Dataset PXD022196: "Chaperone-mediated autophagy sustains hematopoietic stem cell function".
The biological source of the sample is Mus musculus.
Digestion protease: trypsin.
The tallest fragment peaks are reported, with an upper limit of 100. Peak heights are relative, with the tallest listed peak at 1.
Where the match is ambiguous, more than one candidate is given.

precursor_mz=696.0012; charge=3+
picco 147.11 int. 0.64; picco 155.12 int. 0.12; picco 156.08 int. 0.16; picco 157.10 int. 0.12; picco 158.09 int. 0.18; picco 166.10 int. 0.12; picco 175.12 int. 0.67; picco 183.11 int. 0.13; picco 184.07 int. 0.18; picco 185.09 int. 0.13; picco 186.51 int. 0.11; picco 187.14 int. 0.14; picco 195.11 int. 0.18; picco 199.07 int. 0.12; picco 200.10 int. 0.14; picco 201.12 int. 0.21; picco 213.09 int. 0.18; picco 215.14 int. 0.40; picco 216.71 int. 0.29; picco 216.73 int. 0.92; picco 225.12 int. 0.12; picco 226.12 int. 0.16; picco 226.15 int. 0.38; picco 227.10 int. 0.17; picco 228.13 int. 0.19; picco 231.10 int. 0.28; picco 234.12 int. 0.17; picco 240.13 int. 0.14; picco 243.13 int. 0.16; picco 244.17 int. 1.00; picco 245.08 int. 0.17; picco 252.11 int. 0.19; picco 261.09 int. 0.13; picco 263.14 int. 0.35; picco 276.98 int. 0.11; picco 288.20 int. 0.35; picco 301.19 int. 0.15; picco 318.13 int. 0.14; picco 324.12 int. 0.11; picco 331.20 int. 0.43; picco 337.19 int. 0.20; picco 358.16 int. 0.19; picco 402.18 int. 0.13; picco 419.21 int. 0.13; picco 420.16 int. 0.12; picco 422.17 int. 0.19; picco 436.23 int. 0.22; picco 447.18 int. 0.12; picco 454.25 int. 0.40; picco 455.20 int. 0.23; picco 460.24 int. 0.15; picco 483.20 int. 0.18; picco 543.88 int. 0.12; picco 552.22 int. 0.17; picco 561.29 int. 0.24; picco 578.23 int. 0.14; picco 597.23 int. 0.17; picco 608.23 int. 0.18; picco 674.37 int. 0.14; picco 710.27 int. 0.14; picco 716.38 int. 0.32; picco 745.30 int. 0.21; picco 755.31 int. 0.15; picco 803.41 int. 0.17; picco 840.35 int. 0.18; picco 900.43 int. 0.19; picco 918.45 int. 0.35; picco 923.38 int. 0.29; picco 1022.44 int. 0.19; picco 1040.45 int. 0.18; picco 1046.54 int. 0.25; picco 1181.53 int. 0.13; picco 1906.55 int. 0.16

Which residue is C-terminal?
Lysine, written K.

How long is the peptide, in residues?
20 residues in total.

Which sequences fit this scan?
1. GGSGSHNWGTVKDELTESPK (prob. 99%)

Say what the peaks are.
147.11 -> y1+; 157.10 -> y3-H2O++; 166.10 -> y3++; 184.07 -> b3-H2O+; 226.15 -> y2-H2O+; 244.17 -> y2+; 318.13 -> int. TES; 331.20 -> y3+; 358.16 -> int. DEL; 455.20 -> a6+; 460.24 -> y4+; 483.20 -> b6+; 561.29 -> y5+; 597.23 -> b7+; 674.37 -> y6+; 803.41 -> y7+; 840.35 -> b9+; 900.43 -> y8-H2O+; 918.45 -> y8+; 923.38 -> b10-H2O+; 1022.44 -> b11-H2O+; 1040.45 -> b11+; 1046.54 -> y9+